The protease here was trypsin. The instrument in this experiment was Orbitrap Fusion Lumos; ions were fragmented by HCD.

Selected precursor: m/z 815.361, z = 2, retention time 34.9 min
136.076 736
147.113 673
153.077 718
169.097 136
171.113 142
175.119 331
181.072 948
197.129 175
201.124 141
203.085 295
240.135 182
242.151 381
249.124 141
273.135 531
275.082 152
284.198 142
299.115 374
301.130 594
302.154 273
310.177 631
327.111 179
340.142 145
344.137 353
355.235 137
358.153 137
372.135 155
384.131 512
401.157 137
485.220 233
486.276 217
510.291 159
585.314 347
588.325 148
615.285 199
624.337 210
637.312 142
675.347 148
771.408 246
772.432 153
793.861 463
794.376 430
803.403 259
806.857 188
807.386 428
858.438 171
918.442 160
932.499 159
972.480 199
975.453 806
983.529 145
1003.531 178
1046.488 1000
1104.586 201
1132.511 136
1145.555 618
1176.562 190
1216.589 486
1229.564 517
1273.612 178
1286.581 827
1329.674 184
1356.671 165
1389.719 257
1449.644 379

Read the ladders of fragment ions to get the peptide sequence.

Precursor neutral mass is 1628.707 Da (m/z 815.361, charge state 2+).

The y ladder begins at 19.018 (water plus a proton) and is read from the C-terminus:
y1 147.113: +128.095 = K
y2 310.177: +163.064 = Y
y4 510.291: +200.114 = maybe L/I + S, or T + V; order not shown
y5 624.337: +114.046 = N
y6 771.408: +147.071 = F
y7 858.438: +87.030 = S
y8 972.480: +114.042 = N
y9 1132.511: +160.031 = C(+57.02)
y10 1229.564: +97.053 = P
y11 1286.581: +57.017 = G
y12 1449.644: +163.063 = Y
What is left from the last y ion to MH+: 180.07 = H with the terminal +43.01

b ions read from the N-terminal end; the starting point is a proton (1.007):
b1 181.072: +180.065 = H with the terminal +43.01
b2 344.137: +163.065 = Y
b3 401.157: +57.020 = G

Partial sequence: (carb)-HYGPC(cam)NSFN<gap 200.114>YK.

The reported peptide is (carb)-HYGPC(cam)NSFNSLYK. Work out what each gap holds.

SL weighs 200.116, for the gap of 200.114.
The peptide's calculated mass is 1628.704 Da.

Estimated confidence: very likely, 90%
Ions assigned:
m/z 181.072: b1
m/z 1286.581: y11
m/z 136.076: imm(Y)
m/z 153.077: a1
m/z 147.113: y1
m/z 310.177: y2
m/z 1229.564: y10
m/z 1449.644: y12
m/z 344.137: b2
m/z 771.408: y6
m/z 624.337: y5
m/z 972.480: y8
m/z 615.285: y10(2+)
m/z 858.438: y7
m/z 510.291: y4
m/z 372.135: int. PC(cam)N
m/z 401.157: b3
m/z 1132.511: y9